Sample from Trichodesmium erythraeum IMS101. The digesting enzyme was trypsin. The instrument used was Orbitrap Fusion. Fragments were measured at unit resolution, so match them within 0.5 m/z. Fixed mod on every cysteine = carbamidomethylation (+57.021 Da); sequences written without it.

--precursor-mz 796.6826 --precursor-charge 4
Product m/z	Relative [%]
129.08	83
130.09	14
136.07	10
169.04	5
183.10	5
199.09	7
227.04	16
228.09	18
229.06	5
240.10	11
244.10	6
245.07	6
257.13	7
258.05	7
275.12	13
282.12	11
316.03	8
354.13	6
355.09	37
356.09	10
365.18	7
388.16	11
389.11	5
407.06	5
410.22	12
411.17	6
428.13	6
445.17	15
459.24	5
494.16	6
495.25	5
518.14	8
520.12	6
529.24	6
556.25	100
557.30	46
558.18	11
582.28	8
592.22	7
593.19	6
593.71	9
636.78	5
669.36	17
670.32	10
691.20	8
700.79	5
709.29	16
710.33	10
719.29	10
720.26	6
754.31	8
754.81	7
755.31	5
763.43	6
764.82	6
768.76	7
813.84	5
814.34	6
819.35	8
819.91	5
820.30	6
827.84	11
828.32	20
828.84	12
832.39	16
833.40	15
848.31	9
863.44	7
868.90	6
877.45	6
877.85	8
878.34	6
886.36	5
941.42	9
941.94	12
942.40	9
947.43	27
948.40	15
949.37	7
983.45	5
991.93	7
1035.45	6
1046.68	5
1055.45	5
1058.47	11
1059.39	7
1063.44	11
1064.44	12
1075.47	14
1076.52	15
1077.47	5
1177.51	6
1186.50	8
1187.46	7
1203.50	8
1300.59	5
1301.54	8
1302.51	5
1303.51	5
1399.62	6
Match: VKPEKPPAVESKPFAEFVQQDYLPALQK (prob. 0.99)
Modified residues: none; Calculated monoisotopic mass: 3182.7016 Da; Error: -0.1 ppm; Share of listed intensity explained: 41%; Protein: DUF2996 domain-containing protein (Tery_1808, Q114K9); Protein's organism: Trichodesmium erythraeum; Residues the ladder does not order: V1-K2, P3-K5, P6-F17, Q27-K28
Peak labels:
129.08: y(1)-H2O
136.07: immonium Y
228.09: b(2)
257.13: y(2)-H2O
258.05: y(2)-NH3
275.12: y(2)
388.16: y(3)
459.24: y(4)
556.25: y(5)
557.30: y(5) isotope
582.28: b(5)
669.36: y(6)
832.39: y(7)
941.94: b(17)²⁺
947.43: y(8)
948.40: y(8) isotope
1058.47: b(10)-NH3 or y(9)-NH3
1075.47: y(9)
1186.50: y(10)-NH3
1187.46: y(10)-NH3 isotope
1203.50: y(10)
1301.54: y(23)²⁺